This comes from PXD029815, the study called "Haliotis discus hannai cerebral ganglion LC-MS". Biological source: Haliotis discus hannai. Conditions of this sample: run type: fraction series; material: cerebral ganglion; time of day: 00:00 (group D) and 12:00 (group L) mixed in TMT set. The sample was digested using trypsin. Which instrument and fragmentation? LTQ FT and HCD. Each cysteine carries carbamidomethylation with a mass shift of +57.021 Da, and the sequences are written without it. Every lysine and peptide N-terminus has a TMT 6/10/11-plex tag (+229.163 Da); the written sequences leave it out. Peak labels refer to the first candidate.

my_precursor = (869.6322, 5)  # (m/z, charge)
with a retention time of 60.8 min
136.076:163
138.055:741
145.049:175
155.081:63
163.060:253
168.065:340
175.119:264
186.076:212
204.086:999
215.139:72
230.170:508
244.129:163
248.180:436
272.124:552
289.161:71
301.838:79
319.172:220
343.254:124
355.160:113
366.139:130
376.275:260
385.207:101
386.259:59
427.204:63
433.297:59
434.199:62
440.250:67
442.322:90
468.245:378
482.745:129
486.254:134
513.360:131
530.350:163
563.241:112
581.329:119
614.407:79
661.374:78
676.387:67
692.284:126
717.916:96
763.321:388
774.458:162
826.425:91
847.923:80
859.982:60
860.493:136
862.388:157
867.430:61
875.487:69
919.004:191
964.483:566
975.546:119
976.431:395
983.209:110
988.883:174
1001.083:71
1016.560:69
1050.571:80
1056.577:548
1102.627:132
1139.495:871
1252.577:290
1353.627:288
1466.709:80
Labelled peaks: 175.119 -> y1 | 427.204 -> y3 | 867.430 -> y7 | 964.483 -> y8 | 482.745 -> y8 2+ | 661.374 -> y9 2+ | 717.916 -> y10 2+ | 774.458 -> y11 2+ | 875.487 -> y13 2+ | 919.004 -> y14 2+ | 975.546 -> y15 2+ | 343.254 -> b1 | 442.322 -> b2 | 513.360 -> b3 | 614.407 -> b4 | 1001.083 -> b15 2+ | 138.055 -> HexNAc fragment oxonium | 168.065 -> HexNAc-2H2O oxonium | 186.076 -> HexNAc-H2O oxonium | 204.086 -> HexNAc oxonium | 366.139 -> HexHexNAc oxonium | 988.883 -> Y0 3+ | 1056.577 -> Y1 3+ | 215.139 -> int TI | 230.170 -> whole tag
Potential peptides:
* LVATN[Glycan:HexNAc2Hex6]GTELSSDLLKPPTIEHDR via the M+1 peak [90%]
Chemical formula: C176[13C]8H306N34[15N]2O82; Theoretical neutral mass: 4342.1090 Da; Cleavages seen: 14 of 22